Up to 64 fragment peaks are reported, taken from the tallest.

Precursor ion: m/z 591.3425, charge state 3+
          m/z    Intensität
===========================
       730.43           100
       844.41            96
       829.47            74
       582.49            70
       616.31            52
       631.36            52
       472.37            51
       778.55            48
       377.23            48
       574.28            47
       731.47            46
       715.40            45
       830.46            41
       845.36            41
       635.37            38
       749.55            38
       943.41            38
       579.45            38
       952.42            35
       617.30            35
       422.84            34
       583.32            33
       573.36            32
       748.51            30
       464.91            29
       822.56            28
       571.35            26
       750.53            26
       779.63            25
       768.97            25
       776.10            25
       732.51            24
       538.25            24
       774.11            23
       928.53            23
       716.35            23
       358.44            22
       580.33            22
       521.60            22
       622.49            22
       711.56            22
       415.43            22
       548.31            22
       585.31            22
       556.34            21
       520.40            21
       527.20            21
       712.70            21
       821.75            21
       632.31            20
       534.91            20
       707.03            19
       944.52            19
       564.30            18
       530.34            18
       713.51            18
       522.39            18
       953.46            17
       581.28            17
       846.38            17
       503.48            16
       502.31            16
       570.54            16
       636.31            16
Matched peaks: 502.31 y4 | 631.36 y5 +E | 730.43 y6 +V | 829.47 y7 +V | 415.43 y7++ | 928.53 y8 +V | 464.91 y8++ | 616.31 b6 | 715.40 b7 +V | 844.41 b8 +E | 422.84 b8++ | 943.41 b9 +V | 472.37 b9++ | 571.35 b11++ +VV | 749.55 b14++ +ENL | 520.40 y9-H2O++ or y14+++ | 632.31 y5 isotope | 716.35 b7 isotope | 731.47 y6 isotope | 830.46 y7 isotope | 845.36 b8 isotope | 944.52 b9 isotope
Hits:
- RGVMTAVEVVVENLKK | 99%
Molecular formula: C77H138N22O23S
Explained intensity: 45%
Neutral mass: 1771.006 Da

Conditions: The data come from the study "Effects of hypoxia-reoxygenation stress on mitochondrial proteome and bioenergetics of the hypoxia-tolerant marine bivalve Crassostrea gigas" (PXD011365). The origin of the sample is Magallana gigas. Recorded for this sample: material: gill mitochondria; extract: phosphoprotein-enriched mitochondrial proteins. Cleavage enzyme: trypsin. Fragment masses are of low resolution, good to about 0.5 m/z.